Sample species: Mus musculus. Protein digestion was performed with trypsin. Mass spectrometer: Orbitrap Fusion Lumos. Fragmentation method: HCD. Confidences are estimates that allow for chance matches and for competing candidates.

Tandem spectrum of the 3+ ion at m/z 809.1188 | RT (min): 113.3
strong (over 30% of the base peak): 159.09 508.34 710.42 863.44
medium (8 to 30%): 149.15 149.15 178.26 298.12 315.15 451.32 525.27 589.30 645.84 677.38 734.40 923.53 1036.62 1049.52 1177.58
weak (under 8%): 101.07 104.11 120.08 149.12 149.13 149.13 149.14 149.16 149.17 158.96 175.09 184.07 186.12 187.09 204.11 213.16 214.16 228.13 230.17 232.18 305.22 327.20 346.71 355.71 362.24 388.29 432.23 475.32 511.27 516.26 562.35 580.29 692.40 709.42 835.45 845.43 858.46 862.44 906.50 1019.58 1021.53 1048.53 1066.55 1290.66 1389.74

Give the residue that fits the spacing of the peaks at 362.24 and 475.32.
The gap equals 113.08 and corresponds to leucine or isoleucine (L/I), which has a residue mass of 113.08.

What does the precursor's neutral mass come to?
Neutral mass: 2424.335 Da; formula: (m/z − 1.00728) × 3.

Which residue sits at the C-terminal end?
K (lysine).

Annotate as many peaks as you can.
451.32 y1 +K(+304.21) | 508.34 y2 +G | 710.42 y3 +W(+15.99) | 355.71 y3^2 | 923.53 y5 +NV | 1036.62 y6 +L | 362.24 b1 +(+304.21)-G | 475.32 b2 +L | 562.35 b3 +S | 677.38 b4 +D | 734.40 b5 +G | 863.44 b6 +E | 1049.52 b7 +W | 1177.58 b8 +Q | 1290.66 b9 +L | 1389.74 b10 +V | 692.40 y3-18 | 906.50 y5-17 | 1019.58 y6-17 | 845.43 b6-18 | 835.45 a6 | 1021.53 a7 | 213.16 LV internal | 228.13 LN internal | 315.15 WQ internal | 327.20 VLN internal | 101.07 Q immonium | 159.09 W immonium | 305.22 cleaved tag

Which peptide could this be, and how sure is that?
(+304.21)-GLSDGEWQLVLNVW(+15.99)GK(+304.21) (0.90)

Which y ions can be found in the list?
y1, y2, y3, y5 and y6.

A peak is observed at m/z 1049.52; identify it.
m/z 1049.52, ion b7, the first 7 residues (GLSDGEW), charge 1+.